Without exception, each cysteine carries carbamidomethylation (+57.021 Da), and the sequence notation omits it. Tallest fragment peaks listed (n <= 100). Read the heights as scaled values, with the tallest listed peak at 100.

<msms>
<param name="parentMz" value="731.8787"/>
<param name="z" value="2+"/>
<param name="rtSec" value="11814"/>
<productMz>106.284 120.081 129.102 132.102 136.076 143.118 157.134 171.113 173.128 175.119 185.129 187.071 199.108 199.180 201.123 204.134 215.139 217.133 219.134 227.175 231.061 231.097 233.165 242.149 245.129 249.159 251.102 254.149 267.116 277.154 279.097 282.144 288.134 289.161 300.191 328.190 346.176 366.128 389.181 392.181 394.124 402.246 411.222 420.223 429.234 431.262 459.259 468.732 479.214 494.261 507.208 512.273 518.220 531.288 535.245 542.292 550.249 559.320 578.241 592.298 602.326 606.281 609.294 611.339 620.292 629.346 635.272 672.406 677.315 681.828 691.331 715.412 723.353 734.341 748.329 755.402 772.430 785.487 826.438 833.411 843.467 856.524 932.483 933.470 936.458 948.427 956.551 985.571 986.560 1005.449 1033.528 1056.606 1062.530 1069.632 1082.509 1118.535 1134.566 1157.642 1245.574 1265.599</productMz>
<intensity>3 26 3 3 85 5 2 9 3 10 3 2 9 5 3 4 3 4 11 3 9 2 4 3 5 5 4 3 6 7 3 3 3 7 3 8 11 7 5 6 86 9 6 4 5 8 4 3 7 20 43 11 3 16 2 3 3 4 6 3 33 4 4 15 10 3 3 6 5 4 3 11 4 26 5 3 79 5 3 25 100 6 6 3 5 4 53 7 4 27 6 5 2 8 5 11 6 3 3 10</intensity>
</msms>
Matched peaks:
175.12 → y1
289.16 → y2
402.25 → y3
531.29 → y4
602.33 → y5
715.41 → y6
772.43 → y7
843.47 → y8
956.55 → y9
1069.63 → y10
231.06 → b2
394.12 → b3
507.21 → b4
620.29 → b5
691.33 → b6
755.40 → y7-NH3
826.44 → y8-NH3
366.13 → a3
479.21 → a4
592.30 → a5
143.12 → internal GL-CO
157.13 → internal IA-CO
171.11 → internal GL
185.13 → internal IA
199.18 → internal LI-CO
227.18 → internal LI
242.15 → internal IAG
249.16 → internal YL-CO
251.10 → internal DY-CO
277.15 → internal YL
279.10 → internal DY
392.18 → internal DYL
136.08 → imm(Y)
Assignment: DDYLIAGLAEINR
Chance of being right: 99%
Other contenders: none
Modifications: none
Formula: C64H103N17O22
Calculated mass: 1461.7464 Da
Precursor error: -2.4 ppm
Backbone bonds with an ion: 11 of 12
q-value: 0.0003
Termini: one end was not made by the enzyme

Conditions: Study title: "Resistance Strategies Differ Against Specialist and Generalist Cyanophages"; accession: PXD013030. Sample details: organism: Synechococcus; treatment: cyanophage infection. For digestion, trypsin was used. Measured on Q Exactive (HCD).